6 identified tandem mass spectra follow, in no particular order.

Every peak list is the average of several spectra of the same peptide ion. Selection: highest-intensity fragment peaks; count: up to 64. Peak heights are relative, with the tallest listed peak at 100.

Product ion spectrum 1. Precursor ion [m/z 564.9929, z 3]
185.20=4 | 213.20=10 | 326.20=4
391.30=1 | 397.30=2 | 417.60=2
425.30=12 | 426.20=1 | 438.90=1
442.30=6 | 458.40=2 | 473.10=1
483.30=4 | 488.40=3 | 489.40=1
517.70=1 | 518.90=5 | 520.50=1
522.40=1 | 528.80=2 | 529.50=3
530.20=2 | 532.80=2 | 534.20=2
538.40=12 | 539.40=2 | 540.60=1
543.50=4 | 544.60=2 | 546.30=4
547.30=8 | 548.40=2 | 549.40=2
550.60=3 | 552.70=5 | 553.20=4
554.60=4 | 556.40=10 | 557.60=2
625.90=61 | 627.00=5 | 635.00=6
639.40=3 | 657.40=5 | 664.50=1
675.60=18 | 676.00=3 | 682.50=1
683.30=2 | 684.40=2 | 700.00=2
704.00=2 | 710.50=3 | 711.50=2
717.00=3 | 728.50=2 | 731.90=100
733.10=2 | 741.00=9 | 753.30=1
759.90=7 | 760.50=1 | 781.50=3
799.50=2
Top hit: LVIVPEGSVAANTPAVR
Chance of being right: 99%
Formula: C75H129N21O23; Calculated monoisotopic mass: 1691.9570 Da; Intensity explained: 60%; From protein: Oxalate--CoA ligase (pcs60, O74976)
Peak labels: 731.90 (y15-18^2+); 625.90 (y13-18^2+ or b13^2+); 425.30 (b4); 213.20 (b2); 741.00 (y15^2+); 442.30 (y4); 635.00 (y13^2+); 657.40 (y6); 518.90 (b11^2+); 185.20 (a2); 483.30 (b10^2+); 639.40 (y6-18); 728.50 (y7); 799.50 (y8); 684.40 (y14^2+); 426.20 (b4 iso1)

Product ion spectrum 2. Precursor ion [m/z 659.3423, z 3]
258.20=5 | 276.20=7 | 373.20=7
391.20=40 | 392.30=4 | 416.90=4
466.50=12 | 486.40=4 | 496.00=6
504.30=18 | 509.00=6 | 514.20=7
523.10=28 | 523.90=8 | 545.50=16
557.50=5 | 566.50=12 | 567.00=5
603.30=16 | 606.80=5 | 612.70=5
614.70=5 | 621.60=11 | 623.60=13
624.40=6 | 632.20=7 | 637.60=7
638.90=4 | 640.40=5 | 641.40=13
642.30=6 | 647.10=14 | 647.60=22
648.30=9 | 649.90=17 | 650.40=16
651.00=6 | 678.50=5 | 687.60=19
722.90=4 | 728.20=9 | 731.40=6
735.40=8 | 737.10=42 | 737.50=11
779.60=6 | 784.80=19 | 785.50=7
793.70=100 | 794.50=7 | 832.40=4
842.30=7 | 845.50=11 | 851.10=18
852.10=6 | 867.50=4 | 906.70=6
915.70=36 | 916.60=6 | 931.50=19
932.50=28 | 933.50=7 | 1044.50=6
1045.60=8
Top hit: SHYFISPVLSNQVIDEK
Chance of being right: 99%
Formula: C90H138N22O28; Calculated monoisotopic mass: 1975.0051 Da; Intensity explained: 61%; From protein: Pentafunctional AROM polypeptide (aro1, Q9P7R0)
Peak labels: 793.70 (b14^2+); 737.10 (b13^2+); 391.20 (y3); 915.70 (b16^2+); 932.50 (y8); 523.10 (b9^2+ or y9^2+); 931.50 (b8); 687.60 (b12^2+); 851.10 (b15^2+); 504.30 (y4); 603.30 (y5); 623.60 (b11^2+); 466.50 (b8^2+); 566.50 (b10^2+); 621.60 (y11^2+); 845.50 (y7); 1045.60 (y9); 735.40 (b6); 276.20 (y2); 933.50 (y8 iso1); 373.20 (y3-18); 1044.50 (b9); 731.40 (y6); 258.20 (y2-18); 392.30 (y3 iso1); 832.40 (b7)

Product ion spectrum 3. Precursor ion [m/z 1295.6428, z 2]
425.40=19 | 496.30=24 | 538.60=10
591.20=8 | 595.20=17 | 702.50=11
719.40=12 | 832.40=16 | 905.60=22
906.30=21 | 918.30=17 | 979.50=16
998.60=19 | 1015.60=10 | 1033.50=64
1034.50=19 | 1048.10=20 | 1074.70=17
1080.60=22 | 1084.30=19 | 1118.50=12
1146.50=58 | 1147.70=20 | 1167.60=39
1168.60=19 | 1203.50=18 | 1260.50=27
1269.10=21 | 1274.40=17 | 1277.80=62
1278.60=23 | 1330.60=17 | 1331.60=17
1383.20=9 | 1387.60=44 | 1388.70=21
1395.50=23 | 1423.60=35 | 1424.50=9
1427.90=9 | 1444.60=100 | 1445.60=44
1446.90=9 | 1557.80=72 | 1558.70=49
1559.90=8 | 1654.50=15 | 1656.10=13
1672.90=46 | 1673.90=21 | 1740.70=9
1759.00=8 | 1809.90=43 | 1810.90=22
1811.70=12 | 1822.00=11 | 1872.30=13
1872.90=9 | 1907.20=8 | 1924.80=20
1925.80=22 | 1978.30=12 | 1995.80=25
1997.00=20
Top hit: Q[Gln->pyro-Glu]TVLAVADHDIGGYSTFLQSLTDR
Chance of being right: 99%
Formula: C114H176N30O39; Calculated monoisotopic mass: 2589.2711 Da; Intensity explained: 78%; From protein: Dolichyl-diphosphooligosaccharide--protein glycosyltransferase subunit wbp1 (wbp1, O59866)
Peak labels: 1444.60 (y13); 1557.80 (y14); 1033.50 (b10); 1146.50 (b11); 1558.70 (y14 iso1); 1672.90 (y15); 1445.60 (y13 iso1); 1387.60 (y12); 1809.90 (y16); 1167.60 (y10); 1423.60 (b14); 1260.50 (b13); 1995.80 (y18); 496.30 (b5); 1810.90 (y16 iso1); 1080.60 (y9); 1925.80 (y17 iso1); 905.60 (y16^2+); 1673.90 (y15 iso1); 1388.70 (y12 iso1); 1997.00 (y18 iso1); 1924.80 (y17); 1048.10 (y19^2+); 1147.70 (b11 iso1); 1034.50 (b10 iso1); 1168.60 (y10 iso1); 425.40 (b4); 998.60 (y18^2+); 1203.50 (b12); 1330.60 (y11); 918.30 (b9); 1074.70 (y20-18^2+); 595.20 (b6); 1331.60 (y11 iso1); 979.50 (y8); 832.40 (y7); 719.40 (y6); 1118.50 (a11); 1015.60 (b10-18); 1424.50 (b14 iso1); 1740.70 (b17-18); 591.20 (y5); 1759.00 (b17)

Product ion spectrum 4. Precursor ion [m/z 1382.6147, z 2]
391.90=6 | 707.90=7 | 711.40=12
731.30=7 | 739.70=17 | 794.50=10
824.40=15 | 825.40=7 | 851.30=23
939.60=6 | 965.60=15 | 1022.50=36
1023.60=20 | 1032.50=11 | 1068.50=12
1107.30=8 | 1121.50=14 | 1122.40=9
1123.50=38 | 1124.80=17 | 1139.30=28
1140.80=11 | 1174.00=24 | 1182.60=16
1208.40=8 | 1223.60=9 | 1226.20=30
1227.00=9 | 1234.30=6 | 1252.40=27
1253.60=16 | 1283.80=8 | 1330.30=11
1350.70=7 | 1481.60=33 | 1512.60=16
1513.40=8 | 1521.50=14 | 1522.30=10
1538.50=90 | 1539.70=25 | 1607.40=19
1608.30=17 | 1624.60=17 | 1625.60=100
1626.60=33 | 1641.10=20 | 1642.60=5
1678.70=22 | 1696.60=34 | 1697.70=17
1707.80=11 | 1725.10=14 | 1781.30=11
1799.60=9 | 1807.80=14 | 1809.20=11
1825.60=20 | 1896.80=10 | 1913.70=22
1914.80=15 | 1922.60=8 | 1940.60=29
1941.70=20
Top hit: SDVVFYIDEASGNDETGNGSQTSPFK
Chance of being right: 99%
Formula: C118H174N30O47; Calculated monoisotopic mass: 2763.2148 Da; Intensity explained: 74%; From protein: Probable asparagine--tRNA ligase, cytoplasmic (nrs1, O94567)
Peak labels: 1625.60 (y16); 1538.50 (y15); 1123.50 (y11); 1022.50 (y10); 1696.60 (y17); 1626.60 (y16 iso1); 1481.60 (y14); 1226.20 (b11); 1940.60 (y19); 1139.30 (b10); 1252.40 (y12); 1539.70 (y15 iso1); 851.30 (y8); 1913.70 (b18); 1825.60 (y18); 1023.60 (y10 iso1); 1941.70 (y19 iso1); 1624.60 (b15-17); 1697.70 (y17 iso1); 1253.60 (y12 iso1); 1182.60 (y22^2+); 1512.60 (b14); 1914.80 (b18 iso1); 824.40 (b7); 1521.50 (y15-17); 1121.50 (b10-18); 711.40 (b6); 1068.50 (b9); 1522.30 (y15-17 iso1); 794.50 (y7); 1799.60 (b17); 1122.40 (b10-18 iso1); 1227.00 (b11 iso1); 1513.40 (b14 iso1); 1208.40 (b11-18); 1922.60 (y19-18); 825.40 (b7 iso1); 1350.70 (y13-17); 939.60 (b8); 1234.30 (y12-18)

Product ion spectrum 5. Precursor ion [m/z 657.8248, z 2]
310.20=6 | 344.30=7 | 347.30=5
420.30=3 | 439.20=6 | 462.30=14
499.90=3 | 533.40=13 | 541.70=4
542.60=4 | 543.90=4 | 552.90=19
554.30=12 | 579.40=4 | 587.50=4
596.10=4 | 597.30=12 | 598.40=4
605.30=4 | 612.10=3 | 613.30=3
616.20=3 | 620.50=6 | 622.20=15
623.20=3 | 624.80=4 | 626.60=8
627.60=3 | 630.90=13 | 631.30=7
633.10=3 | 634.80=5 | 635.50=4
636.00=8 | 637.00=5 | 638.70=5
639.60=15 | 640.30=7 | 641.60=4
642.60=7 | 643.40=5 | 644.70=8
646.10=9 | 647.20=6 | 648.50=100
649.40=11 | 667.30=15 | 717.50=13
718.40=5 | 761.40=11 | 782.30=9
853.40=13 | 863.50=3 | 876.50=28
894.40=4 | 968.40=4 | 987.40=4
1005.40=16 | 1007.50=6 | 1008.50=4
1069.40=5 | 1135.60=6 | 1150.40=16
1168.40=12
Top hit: Q[Gln->pyro-Glu]VVEDLDADTVK
Chance of being right: 99%
Formula: C56H91N13O23; Calculated monoisotopic mass: 1313.6351 Da; Intensity explained: 56%; From protein: Protein hob3 (hob3, Q9UUM7)
Peak labels: 648.50 (y6); 876.50 (y8); 552.90 (y10^2+); 1005.40 (y9); 1150.40 (b11-18); 667.30 (b6); 462.30 (y4); 533.40 (y5); 853.40 (b8); 1168.40 (b11); 554.30 (b5); 761.40 (y7); 649.40 (y6 iso1); 782.30 (b7); 631.30 (y6-17); 310.20 (b3); 439.20 (b4); 347.30 (y3); 1069.40 (b10); 987.40 (y9-18); 968.40 (b9)

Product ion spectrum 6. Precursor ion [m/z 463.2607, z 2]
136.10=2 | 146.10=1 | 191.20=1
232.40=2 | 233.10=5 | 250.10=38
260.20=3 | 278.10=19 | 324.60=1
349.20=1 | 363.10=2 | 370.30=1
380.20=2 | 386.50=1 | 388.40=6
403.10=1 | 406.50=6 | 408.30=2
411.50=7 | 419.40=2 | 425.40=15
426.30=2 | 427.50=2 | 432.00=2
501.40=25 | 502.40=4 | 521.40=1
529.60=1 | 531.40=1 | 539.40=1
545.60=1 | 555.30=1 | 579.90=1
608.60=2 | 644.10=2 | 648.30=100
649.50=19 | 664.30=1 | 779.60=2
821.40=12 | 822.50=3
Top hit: NYFLQIK
Chance of being right: 99%
Formula: C45H68N10O11; Calculated monoisotopic mass: 924.5069 Da; Intensity explained: 72%; From protein: 5'-3' exoribonuclease 1 (exo2, P40383)
Peak labels: 648.30 (y5); 250.10 (a2); 501.40 (y4); 278.10 (b2); 425.40 (b3); 406.50 (y6^2+); 388.40 (y3); 502.40 (y4 iso1); 779.60 (b6); 426.30 (b3 iso1)

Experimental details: The sample was prepared from Schizosaccharomyces pombe. Ions fragmented via CID. Low-resolution MS/MS; allow 0.5 m/z on fragment masses.